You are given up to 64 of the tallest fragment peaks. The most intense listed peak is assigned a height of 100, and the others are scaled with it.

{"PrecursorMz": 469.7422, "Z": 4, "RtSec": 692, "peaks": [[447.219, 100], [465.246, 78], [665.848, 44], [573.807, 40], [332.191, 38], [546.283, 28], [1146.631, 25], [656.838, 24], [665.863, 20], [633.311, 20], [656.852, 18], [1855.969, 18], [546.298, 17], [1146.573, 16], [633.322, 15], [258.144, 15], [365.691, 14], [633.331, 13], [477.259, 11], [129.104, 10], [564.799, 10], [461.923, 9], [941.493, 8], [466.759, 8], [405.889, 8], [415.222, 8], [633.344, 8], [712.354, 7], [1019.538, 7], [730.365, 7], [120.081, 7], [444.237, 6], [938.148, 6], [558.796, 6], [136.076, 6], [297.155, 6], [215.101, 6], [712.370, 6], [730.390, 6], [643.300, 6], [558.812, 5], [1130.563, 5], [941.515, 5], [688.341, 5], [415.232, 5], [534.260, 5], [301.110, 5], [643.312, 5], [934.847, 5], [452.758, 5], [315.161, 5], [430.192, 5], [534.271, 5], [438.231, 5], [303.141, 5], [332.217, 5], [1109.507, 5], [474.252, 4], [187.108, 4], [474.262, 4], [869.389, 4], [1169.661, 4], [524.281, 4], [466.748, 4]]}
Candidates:
#1 VDYRHKFSLPSVDGQK: highly likely
Formula: C84H130N24O25; Calculated mass: 1874.9639 Da; Matched intensity: 59%; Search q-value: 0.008; Protein: Cytokine receptor common subunit gamma (IL2RG, P31785); Location: 202-217; Organism: Homo sapiens
Assigned peaks:
120.081 → F immonium
136.076 → Y immonium
187.108 → a2
215.101 → b2
258.144 → y2-NH3
315.161 → y3-NH3
332.191 → y3
365.691 → y7(2+)
415.222 → b10(3+)
430.192 → y4-NH3
444.237 → b11(3+)
447.219 → y4
465.246 → parent-H2O(4+)
477.259 → b12(3+)
534.271 → b4
546.283 → y5
564.799 → b9-H2O(2+)
573.807 → b9(2+)
633.322 → y6
656.838 → b11-H2O(2+)
665.848 → b11(2+)
712.370 → y7-H2O
730.365 → y7

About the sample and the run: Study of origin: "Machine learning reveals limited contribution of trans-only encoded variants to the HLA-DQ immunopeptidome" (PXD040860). Source species: Homo sapiens. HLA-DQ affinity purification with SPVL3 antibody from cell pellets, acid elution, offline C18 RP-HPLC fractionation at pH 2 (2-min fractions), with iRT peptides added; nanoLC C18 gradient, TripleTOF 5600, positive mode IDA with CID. The sample: run type: fraction series; strain: IHW09004; material: HLA-homozygous B lymphoblastoid cells; medium: RPMI with 15% fetal bovine serum and sodium pyruvate; extract: HLA-DQ-bound peptides (SPVL3 antibody affinity eluate); fraction: RP-HPLC fraction 19. Protease: none. The instrument used was TripleTOF 5600.